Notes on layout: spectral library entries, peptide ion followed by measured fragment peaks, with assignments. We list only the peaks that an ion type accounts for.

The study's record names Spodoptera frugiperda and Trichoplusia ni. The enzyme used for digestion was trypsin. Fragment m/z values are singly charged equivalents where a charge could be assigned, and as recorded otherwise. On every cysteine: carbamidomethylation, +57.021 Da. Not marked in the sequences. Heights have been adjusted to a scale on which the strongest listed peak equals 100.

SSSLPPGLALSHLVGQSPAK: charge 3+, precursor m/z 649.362
<pre>
147.0764 | 2.57 <a2>
147.1124 | 2.54 <y1>
175.0718 | 2.23 <b2>
244.0925 | 14.44 <b3-H2O>
262.1035 | 4.23 <b3>
315.2022 | 5.02 <y3>
357.1771 | 3.70 <b4-H2O>
402.2353 | 2.73 <y4>
587.3167 | 6.47 <y6>
686.3820 | 6.48 <y7>
737.9181 | 10.33 <y15++>
1023.5584 | 5.40 <y10>
1377.7910 | 2.66 <y14>
1553.8997 | 2.11 <y16-H2O>
1571.8938 | 100.00 <y16>
</pre>
Posterior probability: 99%

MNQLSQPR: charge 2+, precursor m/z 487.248
<pre>
175.1191 | 59.12 <y1>
246.0898 | 26.35 <b2>
272.1720 | 44.45 <y2>
355.6998 | 17.16 <y6-H2O++>
356.1943 | 10.09 <y6-NH3++>
357.1233 | 11.01 <b3-NH3>
374.1491 | 25.48 <b3>
600.3442 | 90.88 <y5>
711.3724 | 16.78 <y6-NH3>
728.4054 | 100.00 <y6>
842.4457 | 43.78 <y7>
</pre>
Posterior probability: 99%

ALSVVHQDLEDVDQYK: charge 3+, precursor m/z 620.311
<pre>
129.1027 | 13.87 <y1-H2O>
136.0760 | 11.30 <immonium Y>
147.1135 | 13.58 <y1>
157.1336 | 100.00 <a2>
185.1288 | 13.80 <b2>
310.1798 | 13.22 <y2>
553.2670 | 10.77 <y4>
695.3201 | 40.56 <y11++>
767.3716 | 32.19 <y6>
896.4128 | 30.57 <y7>
1235.5491 | 23.29 <y10-NH3>
1252.5809 | 11.01 <y10>
1674.7919 | 89.97 <y14>
</pre>
Posterior probability: 99%